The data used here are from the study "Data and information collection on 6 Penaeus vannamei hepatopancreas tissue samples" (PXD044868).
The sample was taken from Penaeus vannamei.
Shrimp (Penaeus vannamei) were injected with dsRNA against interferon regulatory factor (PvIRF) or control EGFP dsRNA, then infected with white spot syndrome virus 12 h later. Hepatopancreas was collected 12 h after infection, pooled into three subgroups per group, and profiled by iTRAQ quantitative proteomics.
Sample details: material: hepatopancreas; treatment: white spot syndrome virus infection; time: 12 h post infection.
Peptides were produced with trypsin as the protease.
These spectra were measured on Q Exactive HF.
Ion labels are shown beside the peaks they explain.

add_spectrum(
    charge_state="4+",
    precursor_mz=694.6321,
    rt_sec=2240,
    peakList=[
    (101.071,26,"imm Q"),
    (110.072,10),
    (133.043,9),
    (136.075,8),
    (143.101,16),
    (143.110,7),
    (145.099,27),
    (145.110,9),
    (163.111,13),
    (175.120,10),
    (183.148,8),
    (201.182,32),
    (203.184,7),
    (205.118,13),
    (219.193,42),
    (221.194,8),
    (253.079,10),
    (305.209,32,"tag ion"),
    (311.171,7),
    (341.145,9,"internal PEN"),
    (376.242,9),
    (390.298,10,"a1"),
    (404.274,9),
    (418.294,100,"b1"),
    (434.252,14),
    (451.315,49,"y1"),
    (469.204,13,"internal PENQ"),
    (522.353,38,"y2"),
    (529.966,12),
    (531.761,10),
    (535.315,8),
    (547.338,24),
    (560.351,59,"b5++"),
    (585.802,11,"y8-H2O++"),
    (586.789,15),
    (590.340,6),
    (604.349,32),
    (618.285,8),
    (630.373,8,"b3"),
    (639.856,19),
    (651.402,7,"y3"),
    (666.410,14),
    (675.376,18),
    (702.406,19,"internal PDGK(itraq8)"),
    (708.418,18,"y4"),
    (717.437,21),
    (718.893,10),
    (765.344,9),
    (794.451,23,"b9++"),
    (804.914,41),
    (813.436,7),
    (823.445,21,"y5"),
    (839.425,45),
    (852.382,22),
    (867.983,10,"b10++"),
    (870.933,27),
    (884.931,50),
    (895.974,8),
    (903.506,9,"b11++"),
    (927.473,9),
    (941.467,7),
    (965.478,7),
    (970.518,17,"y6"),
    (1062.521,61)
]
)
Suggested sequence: (itraq8)-IPDGK(itraq8)PENQFAFN(deam)GEAK(itraq8) (0.99)
Modified residues: an iTRAQ 8-plex tag on the N-terminus, an iTRAQ 8-plex tag on K5, deamidation on N13 and an iTRAQ 8-plex tag on K17 | Precursor error: -0.5 ppm | Intensity explained: 39% | Bond coverage: 11 of 16 | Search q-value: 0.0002 | Precursor neutral mass: 2774.499 Da | Order taken from the database: P2-D3, G4-K5, P6-Q9